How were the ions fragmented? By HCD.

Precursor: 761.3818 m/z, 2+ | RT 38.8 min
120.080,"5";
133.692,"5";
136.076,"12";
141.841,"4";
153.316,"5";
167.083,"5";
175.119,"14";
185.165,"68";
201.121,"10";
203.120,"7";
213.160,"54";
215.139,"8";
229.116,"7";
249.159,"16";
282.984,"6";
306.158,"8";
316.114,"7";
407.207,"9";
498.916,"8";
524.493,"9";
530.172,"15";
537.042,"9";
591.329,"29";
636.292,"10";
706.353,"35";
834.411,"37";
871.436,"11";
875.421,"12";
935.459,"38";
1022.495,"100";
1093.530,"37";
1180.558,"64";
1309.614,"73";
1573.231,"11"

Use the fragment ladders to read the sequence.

In neutral form, the 2+ precursor at m/z 761.3818 has a mass of 1520.749 Da.

Take water plus a proton (19.018) as the start and read the y series from the C-terminus:
y1 175.119: +156.101 = R
y2 306.158: +131.039 = M
y3 407.207: +101.049 = T
y5 591.329: +184.122 = a gap consistent with A + L/I
y6 706.353: +115.024 = D
y7 834.411: +128.058 = Q
y8 935.459: +101.048 = T
y9 1022.495: +87.036 = S
y10 1093.530: +71.035 = A
y11 1180.558: +87.028 = S
y12 1309.614: +129.056 = E
Last y ion to MH+: 212.14 = a gap consistent with L/I + V

Reading, N- to C-terminus: <gap 212.14>ESASTQD<gap 184.122>TMR (unresolved stretches are given as masses).

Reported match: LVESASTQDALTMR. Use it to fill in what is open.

212.14: LV, 212.152 by calculation
184.122: AL, 184.121 by calculation
Its calculated mass is 1520.750 Da, and the precursor gives 1520.749.

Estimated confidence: 99%
Labelled peaks:
175.119,y1+
185.165,a2+
201.121,internal-VE-CO
213.160,b2+
215.139,internal-LT
229.116,internal-VE
306.158,y2+
407.207,y3+
591.329,y5+
706.353,y6+
834.411,y7+
935.459,y8+
1022.495,y9+
1093.530,y10+
1180.558,y11+
1309.614,y12+